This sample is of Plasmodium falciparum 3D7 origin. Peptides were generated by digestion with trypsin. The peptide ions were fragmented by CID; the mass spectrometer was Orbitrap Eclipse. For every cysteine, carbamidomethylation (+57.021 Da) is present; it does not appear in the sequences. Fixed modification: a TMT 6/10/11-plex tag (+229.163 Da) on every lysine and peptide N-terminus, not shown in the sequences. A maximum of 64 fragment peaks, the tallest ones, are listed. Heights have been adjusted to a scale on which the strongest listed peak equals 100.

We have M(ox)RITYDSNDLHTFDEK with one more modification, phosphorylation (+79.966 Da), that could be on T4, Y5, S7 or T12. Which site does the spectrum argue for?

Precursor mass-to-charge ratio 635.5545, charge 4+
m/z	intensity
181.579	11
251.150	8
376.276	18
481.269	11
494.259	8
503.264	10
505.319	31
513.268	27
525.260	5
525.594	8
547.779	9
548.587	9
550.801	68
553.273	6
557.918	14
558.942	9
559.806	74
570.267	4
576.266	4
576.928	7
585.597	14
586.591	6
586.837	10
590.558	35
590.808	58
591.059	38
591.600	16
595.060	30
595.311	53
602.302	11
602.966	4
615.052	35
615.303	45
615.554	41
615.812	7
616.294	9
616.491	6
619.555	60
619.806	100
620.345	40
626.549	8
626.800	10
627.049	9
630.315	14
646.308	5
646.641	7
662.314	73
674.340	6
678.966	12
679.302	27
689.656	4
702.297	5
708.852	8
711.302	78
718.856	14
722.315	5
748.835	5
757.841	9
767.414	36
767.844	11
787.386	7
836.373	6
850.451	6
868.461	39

Site = S7; peptide = M(ox)RITYDS(ph)NDLHTFDEK. The ions b6++ at 513.268 and y10++ at 757.841 fit S7 and not Y5. The modification must be on S7, not on T4, to fit b6++ at 513.268 and y10++ at 757.841. Localization to S7 is in line with y7++ at 559.806, b9++ at 711.302 and y5+ at 868.461; localization to T12 is not.

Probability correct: 99%
Peak labels: 376.276 = y1+, 505.319 = y2+, 620.345 = y3+, 767.414 = y4+, 868.461 = y5+, 503.264 = y6++, 559.806 = y7++, 674.340 = y9++, 757.841 = y10++, 513.268 = b6++, 711.302 = b9++, 767.844 = b10++, 836.373 = b11++, 557.918 = b11+++, 591.600 = b12+++, 678.966 = b14+++, 850.451 = y5-H2O+, 494.259 = y6-H2O++, 550.801 = y7-H2O++, 708.852 = y10-H3PO4++, 748.835 = y10-H2O++, 547.779 = b7-H3PO4++, 662.314 = b9-H3PO4++, 702.297 = b9-H2O++, 718.856 = b10-H3PO4++, 787.386 = b11-H3PO4++, 619.555 = parent-CH4SO++++, 251.150 = int LH, 619.806 = parent-CH4SO++++ isotope, 679.302 = b14+++ isotope